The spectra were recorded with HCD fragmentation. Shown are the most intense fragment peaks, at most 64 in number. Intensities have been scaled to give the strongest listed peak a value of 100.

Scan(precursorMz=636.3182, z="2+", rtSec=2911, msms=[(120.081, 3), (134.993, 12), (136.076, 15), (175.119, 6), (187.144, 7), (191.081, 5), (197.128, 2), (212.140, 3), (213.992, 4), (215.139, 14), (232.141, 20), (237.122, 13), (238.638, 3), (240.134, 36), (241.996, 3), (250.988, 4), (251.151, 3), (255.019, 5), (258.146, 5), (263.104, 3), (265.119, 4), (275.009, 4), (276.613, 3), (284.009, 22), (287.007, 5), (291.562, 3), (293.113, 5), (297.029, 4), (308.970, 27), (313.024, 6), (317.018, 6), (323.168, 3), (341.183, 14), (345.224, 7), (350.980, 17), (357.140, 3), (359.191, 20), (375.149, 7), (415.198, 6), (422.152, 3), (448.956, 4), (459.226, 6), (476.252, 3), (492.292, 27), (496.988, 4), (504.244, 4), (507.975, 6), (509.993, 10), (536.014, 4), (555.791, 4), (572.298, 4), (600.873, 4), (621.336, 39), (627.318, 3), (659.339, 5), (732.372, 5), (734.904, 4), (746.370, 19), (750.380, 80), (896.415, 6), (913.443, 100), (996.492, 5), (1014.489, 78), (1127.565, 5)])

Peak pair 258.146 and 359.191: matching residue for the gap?
A gap of 101.045 fits threonine (T), residue mass 101.048.

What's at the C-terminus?
Arginine, written R.

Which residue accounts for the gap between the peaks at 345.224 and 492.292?
The observed gap, 147.068, agrees with the residue mass of phenylalanine (F), 147.068.

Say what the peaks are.
y7 at 913.443, y6 at 750.380, y8 at 1014.489, y5 at 621.336, b3-H2O at 240.134, y4 at 492.292, y2 at 232.141, b4 at 359.191, imm. Y at 136.076, b4-H2O at 341.183, int(LT) at 215.139, int(TY-CO) at 237.122, int(LT-CO) at 187.144, y3 at 345.224, y1 at 175.119, y7-NH3 at 896.415, b3 at 258.146, y6-H2O at 732.372, y9 at 1127.565, int(YE) at 293.113, b5-H2O at 504.244, int(TY) at 265.119, precursor-H2O^2 at 627.318, imm. F at 120.081, int(LT-H2O) at 197.128

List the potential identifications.
  GSLTYEEFLGR (prob. 99%)